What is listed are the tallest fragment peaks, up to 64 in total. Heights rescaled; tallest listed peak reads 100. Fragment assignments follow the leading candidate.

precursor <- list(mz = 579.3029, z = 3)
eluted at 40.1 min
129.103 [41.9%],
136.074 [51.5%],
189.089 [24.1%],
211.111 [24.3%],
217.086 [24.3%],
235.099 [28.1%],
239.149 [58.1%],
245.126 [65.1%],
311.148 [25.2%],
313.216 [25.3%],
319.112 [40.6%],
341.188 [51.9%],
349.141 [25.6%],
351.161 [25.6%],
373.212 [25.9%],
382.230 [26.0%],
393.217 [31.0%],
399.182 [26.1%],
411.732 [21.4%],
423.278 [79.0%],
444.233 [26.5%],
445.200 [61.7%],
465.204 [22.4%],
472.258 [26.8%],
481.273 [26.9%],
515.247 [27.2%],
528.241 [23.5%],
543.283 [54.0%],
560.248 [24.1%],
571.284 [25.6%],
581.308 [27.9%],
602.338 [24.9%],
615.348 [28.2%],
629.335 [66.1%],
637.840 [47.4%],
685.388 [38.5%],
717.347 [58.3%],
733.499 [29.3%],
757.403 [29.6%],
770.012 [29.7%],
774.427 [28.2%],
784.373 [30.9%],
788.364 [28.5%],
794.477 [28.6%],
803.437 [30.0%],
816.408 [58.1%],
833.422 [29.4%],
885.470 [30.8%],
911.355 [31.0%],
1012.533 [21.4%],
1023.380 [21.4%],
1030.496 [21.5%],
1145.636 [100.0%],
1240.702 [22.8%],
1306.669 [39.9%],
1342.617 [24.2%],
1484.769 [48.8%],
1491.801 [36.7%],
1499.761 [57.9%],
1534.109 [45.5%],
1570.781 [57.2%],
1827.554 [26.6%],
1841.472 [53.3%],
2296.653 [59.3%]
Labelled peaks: y2 = 235.10; y3 = 349.14; y13 = 1491.80; b2 = 245.13; b4 = 472.26; b7 = 757.40; b8 = 885.47; b10 = 1145.64; b11 2+ = 637.84; y2-H2O = 217.09; y4-NH3 = 445.20; y7-H2O = 833.42; y8-H2O 2+ = 481.27; b11-NH3 2+ = 629.34; b12-H2O 2+ = 685.39; b13-NH3 = 1484.77; b14-H2O = 1570.78
Peptide call: FPNIGVEKFLELNSE, probability 99%
Explained intensity: 32% | Bonds covered: 8 of 14

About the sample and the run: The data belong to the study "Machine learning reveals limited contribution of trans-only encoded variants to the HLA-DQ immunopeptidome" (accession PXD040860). Sample organism: Homo sapiens. These are peptides measured without any protease digest. Instrument: TripleTOF 5600.